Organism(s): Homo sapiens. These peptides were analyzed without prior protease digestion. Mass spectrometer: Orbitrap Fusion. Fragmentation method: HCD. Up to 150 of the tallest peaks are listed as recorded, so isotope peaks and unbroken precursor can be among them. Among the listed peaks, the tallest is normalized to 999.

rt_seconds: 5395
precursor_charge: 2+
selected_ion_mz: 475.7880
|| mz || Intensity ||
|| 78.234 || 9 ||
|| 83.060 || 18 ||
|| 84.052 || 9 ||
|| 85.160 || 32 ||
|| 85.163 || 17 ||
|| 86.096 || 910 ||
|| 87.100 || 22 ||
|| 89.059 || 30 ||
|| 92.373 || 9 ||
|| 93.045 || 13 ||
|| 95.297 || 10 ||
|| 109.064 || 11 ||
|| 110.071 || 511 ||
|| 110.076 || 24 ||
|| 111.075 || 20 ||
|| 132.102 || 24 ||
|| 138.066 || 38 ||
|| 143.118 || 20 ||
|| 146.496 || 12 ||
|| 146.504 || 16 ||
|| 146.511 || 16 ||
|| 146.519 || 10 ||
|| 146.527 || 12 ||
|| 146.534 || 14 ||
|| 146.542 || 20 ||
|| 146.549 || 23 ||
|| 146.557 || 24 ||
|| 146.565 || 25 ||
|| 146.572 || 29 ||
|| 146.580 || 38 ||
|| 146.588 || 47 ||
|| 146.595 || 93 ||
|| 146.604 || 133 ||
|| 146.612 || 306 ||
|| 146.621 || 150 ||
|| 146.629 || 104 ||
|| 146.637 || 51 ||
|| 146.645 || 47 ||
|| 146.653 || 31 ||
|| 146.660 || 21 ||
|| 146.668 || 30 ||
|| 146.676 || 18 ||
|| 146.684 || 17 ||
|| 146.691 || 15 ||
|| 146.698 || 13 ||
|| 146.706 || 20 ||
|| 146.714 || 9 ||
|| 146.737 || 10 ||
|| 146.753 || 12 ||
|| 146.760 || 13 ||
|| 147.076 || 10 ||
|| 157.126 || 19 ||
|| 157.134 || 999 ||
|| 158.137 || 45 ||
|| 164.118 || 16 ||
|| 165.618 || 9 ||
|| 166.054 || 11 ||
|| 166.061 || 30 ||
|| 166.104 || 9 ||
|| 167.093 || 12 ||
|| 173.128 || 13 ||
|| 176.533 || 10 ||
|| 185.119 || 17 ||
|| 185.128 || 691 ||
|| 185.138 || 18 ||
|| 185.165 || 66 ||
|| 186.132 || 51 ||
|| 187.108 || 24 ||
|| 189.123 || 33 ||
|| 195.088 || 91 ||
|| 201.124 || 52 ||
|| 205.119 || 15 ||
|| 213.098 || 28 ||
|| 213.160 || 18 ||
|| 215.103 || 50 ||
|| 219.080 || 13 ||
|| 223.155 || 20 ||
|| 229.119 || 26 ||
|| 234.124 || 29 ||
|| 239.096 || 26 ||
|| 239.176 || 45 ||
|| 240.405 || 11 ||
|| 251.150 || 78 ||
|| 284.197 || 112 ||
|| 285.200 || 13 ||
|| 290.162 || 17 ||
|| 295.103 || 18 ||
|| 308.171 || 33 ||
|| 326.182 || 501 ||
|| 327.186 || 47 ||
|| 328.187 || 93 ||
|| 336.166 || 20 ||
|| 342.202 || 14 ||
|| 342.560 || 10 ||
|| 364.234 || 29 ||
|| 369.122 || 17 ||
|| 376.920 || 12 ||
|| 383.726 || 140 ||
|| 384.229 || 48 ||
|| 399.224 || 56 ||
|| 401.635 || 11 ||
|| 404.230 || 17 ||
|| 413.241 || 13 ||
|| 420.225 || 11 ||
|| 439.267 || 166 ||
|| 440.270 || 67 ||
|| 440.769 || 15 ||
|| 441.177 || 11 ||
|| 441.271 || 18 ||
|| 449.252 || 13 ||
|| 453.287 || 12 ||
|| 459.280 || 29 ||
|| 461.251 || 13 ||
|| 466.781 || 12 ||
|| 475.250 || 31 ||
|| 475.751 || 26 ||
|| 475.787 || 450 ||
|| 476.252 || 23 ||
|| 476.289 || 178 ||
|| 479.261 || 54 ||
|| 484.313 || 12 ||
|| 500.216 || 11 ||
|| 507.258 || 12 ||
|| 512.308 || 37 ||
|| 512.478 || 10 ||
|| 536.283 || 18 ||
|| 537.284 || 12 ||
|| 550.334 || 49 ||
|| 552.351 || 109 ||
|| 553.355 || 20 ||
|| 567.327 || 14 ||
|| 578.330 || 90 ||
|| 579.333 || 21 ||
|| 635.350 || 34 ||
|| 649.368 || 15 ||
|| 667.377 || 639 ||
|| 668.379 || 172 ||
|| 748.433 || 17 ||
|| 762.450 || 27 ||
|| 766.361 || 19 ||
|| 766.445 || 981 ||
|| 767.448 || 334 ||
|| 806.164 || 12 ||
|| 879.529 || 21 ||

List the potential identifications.
AIVDHLVAL
Est. probability: 98%

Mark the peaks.
86.10 → imm L/I
87.10 → imm L/I 13C
110.07 → imm H
111.08 → imm H 13C
132.10 → y1
157.13 → a2
158.14 → a2 13C
185.13 → b2
185.17 → internal IV-CO
186.13 → b2 13C
187.11 → internal VD-CO
213.16 → internal IV
215.10 → internal VD
223.16 → internal HL-CO
251.15 → internal HL
284.20 → b3
285.20 → b3 13C
328.19 → internal IVD
383.73 → y7^2
384.23 → y7^2 13C
399.22 → b4
466.78 → p-H2O^2
475.79 → p^2
476.29 → p^2 13C
536.28 → b5
537.28 → b5 13C
552.35 → y5
553.36 → y5 13C
649.37 → b6
667.38 → y6
668.38 → y6 13C
748.43 → b7
766.45 → y7
767.45 → y7 13C
879.53 → y8

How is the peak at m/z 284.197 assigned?
m/z 284.197 = b3; the first 3 residues (AIV), charge 1+.

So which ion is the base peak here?
m/z 157.134 is labelled a2, which refers to the first 2 residues (AI), charge 1+, minus CO.

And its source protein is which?
SH3 domain and tetratricopeptide repeat-containing protein 1 (SH3TC1, Q8TE82), residues 823 to 831.

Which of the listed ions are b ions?
b2, b3, b4, b5, b6 and b7.